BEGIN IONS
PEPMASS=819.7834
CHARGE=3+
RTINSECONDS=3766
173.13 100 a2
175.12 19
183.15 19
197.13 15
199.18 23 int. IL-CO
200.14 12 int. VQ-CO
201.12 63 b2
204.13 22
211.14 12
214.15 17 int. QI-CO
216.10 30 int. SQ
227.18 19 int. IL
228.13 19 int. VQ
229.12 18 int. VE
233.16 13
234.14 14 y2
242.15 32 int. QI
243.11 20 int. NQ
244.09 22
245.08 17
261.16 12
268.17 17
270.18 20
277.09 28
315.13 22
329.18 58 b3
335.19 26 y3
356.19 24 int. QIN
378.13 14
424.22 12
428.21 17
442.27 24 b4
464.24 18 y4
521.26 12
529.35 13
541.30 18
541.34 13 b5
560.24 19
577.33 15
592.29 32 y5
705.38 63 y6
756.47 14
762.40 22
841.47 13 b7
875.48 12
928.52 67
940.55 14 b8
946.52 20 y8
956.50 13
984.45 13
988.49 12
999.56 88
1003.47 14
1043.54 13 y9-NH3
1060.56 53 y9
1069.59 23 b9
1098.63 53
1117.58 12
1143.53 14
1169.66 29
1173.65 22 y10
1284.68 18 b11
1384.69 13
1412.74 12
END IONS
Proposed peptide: TVQIVK(cam)DVESQINQILQETSK, probability 0.65; else TVQIVKD(cam)VESQINQILQETSK, probability 0.10
Localization is not certain.
Precursor neutral mass: 2456.328 Da

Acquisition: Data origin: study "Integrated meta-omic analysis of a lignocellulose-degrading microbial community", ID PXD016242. Sample details: organism: SEM1b microbial consortium (Ruminiclostridium thermocellum, Coprothermobacter proteolyticus, Methanothermobacter thermautotrophicus and others); material: cells from culture; medium: spruce cellulose medium; time: 23 h. The protein sample was treated with trypsin for digestion. The peptide ions were fragmented by HCD; the mass spectrometer was Q Exactive.